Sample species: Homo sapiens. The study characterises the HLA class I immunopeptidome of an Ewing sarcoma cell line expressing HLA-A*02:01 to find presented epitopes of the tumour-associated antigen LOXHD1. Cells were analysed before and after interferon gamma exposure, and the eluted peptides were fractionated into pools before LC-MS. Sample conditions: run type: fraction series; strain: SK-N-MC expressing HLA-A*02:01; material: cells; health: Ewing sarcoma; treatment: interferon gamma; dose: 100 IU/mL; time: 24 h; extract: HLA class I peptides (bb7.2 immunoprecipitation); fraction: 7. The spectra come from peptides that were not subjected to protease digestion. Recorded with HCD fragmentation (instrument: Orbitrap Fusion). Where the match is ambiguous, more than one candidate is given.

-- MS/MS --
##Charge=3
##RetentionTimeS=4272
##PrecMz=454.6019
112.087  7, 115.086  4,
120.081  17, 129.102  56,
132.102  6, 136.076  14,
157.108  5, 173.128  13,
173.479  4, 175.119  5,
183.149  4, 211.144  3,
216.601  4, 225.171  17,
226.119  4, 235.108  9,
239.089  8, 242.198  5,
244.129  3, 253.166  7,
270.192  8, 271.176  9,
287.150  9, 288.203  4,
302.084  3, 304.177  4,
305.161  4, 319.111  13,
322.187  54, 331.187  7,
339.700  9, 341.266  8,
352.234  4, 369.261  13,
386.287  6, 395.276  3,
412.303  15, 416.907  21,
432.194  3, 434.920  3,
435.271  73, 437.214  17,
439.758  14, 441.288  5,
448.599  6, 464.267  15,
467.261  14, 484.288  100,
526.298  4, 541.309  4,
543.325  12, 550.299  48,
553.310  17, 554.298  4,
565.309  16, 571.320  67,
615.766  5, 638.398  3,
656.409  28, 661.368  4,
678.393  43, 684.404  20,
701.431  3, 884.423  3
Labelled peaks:
  132.102 y1
  288.203 y2
  435.271 y3
  550.299 y4
  678.393 y5
  339.700 y5++
  439.758 y7++
  270.192 b2
  369.261 b3
  484.288 b4
  571.320 b5
  684.404 b6
  464.267 b8++
  271.176 y2-NH3
  661.368 y5-NH3
  331.187 y5-NH3++
  253.166 b2-NH3
  352.234 b3-NH3
  467.261 b4-NH3
  553.310 b5-H2O
  554.298 b5-NH3
  242.198 a2
  341.266 a3
  543.325 a5
  656.409 a6
  448.599 parent-H2O+++
  244.129 internal KD
  304.177 internal FR
  112.087 immonium R-NH3
  120.081 immonium F
Possible sequences:
1. RLVDSIKDFRL	99%
Formula: C61H104N18O17
Calculated mass: 1360.7827 Da
Precursor mass error: +0.9 ppm
Source protein: Cytoplasmic dynein 2 heavy chain 1 (DYNC2H1, Q8NCM8)
Residues: 447-457
Neutral mass: 1360.784 Da
Order taken from the database: R1-L2